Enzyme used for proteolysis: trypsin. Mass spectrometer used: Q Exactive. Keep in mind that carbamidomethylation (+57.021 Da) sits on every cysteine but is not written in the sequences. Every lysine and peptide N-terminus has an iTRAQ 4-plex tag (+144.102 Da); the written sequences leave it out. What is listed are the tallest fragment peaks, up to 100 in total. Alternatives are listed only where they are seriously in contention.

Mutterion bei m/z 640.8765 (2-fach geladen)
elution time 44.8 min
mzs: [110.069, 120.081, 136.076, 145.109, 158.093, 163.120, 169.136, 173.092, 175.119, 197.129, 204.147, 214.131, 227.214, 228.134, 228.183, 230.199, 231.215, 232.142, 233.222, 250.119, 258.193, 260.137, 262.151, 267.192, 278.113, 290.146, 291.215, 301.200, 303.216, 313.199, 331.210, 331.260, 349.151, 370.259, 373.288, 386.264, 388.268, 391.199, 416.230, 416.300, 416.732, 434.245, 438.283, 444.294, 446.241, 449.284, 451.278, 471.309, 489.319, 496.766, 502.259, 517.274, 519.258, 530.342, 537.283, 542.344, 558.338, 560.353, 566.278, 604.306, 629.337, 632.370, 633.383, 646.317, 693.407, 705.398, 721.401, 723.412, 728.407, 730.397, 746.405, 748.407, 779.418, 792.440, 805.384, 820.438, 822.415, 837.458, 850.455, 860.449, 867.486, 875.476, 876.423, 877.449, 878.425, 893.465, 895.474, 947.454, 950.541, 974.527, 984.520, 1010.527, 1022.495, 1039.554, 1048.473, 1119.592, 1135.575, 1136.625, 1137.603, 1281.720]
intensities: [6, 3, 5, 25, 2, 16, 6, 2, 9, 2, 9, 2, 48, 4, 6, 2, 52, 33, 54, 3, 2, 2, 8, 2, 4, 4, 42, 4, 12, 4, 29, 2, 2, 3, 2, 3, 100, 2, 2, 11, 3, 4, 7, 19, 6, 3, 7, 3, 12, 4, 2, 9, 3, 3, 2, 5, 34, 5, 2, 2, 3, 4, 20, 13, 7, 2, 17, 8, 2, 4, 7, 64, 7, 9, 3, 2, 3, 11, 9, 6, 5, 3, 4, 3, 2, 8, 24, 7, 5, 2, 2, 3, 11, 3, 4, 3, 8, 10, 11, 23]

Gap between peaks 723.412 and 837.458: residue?
The difference is 114.046, which corresponds to asparagine (N), residue mass 114.043.

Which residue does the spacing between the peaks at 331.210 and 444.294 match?
The distance between the peaks is 113.084, which fits the residue mass of leucine or isoleucine (L/I), 113.084.

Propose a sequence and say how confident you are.
SVLNYATPK (0.99)

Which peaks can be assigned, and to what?
136.076,immonium Y
145.109,cleaved tag
204.147,a1
232.142,b1
291.215,y1
303.216,a2
313.199,b2-H2O
331.210,b2
349.151,NYA internal
370.259,y2-H2O
388.268,y2
391.199,LNY internal
416.300,a3
444.294,b3
471.309,y3-H2O
489.319,y3
530.342,a4
542.344,y4-H2O
558.338,b4
560.353,y4
632.370,p-NH3++
693.407,a5
721.401,b5
723.412,y5
792.440,b6
820.438,y6-NH3
837.458,y6
875.476,b7-H2O
950.541,y7

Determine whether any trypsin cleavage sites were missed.
Zero.

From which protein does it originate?
Major ferric iron-binding protein (fbp, P17259), residues 142 to 150; it is shared, with other genes numbering 2.